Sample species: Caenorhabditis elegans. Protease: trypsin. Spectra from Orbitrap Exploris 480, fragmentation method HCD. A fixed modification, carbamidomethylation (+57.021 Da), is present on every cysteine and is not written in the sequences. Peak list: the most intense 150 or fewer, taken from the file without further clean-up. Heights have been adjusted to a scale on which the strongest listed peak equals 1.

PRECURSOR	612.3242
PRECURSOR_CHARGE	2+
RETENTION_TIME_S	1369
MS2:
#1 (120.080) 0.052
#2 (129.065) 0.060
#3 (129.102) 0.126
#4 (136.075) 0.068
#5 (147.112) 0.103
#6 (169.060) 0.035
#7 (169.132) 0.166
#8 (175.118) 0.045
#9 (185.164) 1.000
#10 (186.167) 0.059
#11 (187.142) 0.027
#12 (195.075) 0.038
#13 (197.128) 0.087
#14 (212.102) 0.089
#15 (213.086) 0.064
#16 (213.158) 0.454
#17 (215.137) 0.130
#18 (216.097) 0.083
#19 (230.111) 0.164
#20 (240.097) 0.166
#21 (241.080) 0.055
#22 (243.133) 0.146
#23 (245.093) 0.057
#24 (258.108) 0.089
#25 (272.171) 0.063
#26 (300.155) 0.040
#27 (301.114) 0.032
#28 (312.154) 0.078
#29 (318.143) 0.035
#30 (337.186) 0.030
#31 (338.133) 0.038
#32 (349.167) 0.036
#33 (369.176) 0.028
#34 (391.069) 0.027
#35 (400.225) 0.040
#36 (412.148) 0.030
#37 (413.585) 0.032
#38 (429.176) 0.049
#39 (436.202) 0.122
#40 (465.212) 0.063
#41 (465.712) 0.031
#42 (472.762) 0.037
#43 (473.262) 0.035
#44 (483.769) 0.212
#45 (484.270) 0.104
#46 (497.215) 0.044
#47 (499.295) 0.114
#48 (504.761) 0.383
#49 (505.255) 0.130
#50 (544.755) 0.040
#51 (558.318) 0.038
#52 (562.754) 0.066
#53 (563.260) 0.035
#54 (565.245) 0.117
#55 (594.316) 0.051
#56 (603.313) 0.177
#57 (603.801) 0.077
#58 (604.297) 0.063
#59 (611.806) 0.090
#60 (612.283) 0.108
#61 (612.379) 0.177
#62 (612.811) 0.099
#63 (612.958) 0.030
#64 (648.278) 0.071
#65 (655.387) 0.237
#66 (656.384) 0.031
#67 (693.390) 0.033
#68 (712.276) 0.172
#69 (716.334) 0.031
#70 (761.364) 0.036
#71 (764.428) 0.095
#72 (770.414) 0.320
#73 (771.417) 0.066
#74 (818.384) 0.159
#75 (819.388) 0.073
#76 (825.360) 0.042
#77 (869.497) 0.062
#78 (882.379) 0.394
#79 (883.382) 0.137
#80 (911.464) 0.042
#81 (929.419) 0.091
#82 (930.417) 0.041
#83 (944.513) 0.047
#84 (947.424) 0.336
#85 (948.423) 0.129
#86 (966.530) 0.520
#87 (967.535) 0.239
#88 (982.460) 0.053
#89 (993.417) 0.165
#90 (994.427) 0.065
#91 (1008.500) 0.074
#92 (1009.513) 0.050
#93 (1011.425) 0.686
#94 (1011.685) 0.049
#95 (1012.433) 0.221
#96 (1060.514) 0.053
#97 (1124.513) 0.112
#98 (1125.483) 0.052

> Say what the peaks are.
175.118,y1 +R
272.171,y2 +P
400.225,y3 +Q
499.295,y4 +V
655.387,y6 +GV
770.414,y7 +D
966.530,y9 +PV
483.769,y9^2
258.108,b2 +QE
240.097,b2-H2O
241.080,b2-NH3
338.133,b3-NH3
230.111,a2
603.313,precursor-H2O^2
603.801,precursor-NH3^2
312.154,int. PVD
369.176,int. PVDG
484.270,y9^2 M+1
604.297,precursor-NH3^2 M+1
771.417,y7 M+1
967.535,y9 M+1

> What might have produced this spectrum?
QEPVDGVVQPR (99%)

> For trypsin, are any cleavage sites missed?
None were missed.